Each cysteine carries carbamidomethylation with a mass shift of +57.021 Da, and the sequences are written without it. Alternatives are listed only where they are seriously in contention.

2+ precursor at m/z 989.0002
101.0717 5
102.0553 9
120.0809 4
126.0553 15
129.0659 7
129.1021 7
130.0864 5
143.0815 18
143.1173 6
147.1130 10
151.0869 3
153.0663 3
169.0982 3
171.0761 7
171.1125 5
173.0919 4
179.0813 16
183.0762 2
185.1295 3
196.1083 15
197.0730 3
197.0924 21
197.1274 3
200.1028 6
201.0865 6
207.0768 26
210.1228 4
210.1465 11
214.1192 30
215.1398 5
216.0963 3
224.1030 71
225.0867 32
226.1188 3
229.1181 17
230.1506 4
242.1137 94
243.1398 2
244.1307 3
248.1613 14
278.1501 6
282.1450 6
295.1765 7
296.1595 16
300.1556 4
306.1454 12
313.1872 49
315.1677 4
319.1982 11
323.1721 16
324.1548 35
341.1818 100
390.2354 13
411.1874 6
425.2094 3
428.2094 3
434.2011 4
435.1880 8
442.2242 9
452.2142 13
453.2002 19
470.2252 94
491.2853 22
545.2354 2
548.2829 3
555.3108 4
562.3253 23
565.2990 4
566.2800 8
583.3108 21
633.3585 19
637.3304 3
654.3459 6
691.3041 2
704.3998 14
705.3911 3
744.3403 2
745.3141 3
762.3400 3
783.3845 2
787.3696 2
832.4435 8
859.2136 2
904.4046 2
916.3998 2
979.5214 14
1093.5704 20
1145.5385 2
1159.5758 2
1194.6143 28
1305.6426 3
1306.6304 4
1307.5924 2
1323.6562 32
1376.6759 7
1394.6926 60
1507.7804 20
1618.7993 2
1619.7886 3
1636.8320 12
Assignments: 341.1818 = b3+, 242.1137 = b2+, 470.2252 = b4+, 224.1030 = b2-H2O+, 1394.6926 = y14+, 313.1872 = a3+, 324.1548 = b3-NH3+, 1323.6562 = y13+, 225.0867 = b2-NH3+, 214.1192 = a2+, 1194.6143 = y12+, 562.3253 = y6+, 491.2853 = y5+, 583.3108 = b5+, 1507.7804 = y15+, 1093.5704 = y11+, 453.2002 = b4-NH3+, 633.3585 = y7+, 143.0815 = a1+, 229.1181 = int. VE, 323.1721 = b3-H2O+, 979.5214 = y10+, 248.1613 = y2+, 704.3998 = y8+, 390.2354 = y4+, 452.2142 = b4-H2O+, 1636.8320 = y16+, 319.1982 = y3+, 147.1130 = y1+, 102.0553 = imm(E), 566.2800 = b5-NH3+, 1376.6759 = y14-H2O+, 129.1021 = y1-H2O+, 171.0761 = b1+, 654.3459 = b6+, 282.1450 = int. AVE-H2O, 201.0865 = int. AE, 200.1028 = int. QA, 143.1173 = int. AV-CO, 101.0717 = imm(Q), 171.1125 = int. AV, 130.0864 = y1-NH3+, 120.0809 = imm(F), 300.1556 = int. AVE, 230.1506 = y2-H2O+, 1306.6304 = y13-NH3+, 315.1677 = int. AAAT, 565.2990 = b5-H2O+, 555.3108 = a5+, 173.0919 = int. AT, 244.1307 = int. AAT, 226.1188 = int. AAT-H2O, 185.1295 = int. IA, 1619.7886 = y16-NH3+, 1305.6426 = y13-H2O+, 216.0963 = int. TN, 1618.7993 = y16-H2O+, 183.0762 = int. AE-H2O, 1145.5385 = b10+, 783.3845 = b7+
Call: [Acetyl]-QAVEIAETNFQAAATAATK (confidence 45%) or other (confidence 55%)
Neutral mass: 1975.986 Da

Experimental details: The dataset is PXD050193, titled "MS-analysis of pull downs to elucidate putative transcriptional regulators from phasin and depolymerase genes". The origin of the sample is Cupriavidus necator H16. Sample conditions: strain: Re2058/pCB113 (derived from H16); material: promoter pull-down eluate from crude protein extract; medium: mineral salts medium with canola oil and urea; treatment: promoter DNA pull-down. Protease used: trypsin. These spectra were measured on Q Exactive HF. Processing: isotope clusters collapsed and converted to charge 1; other peaks left as measured.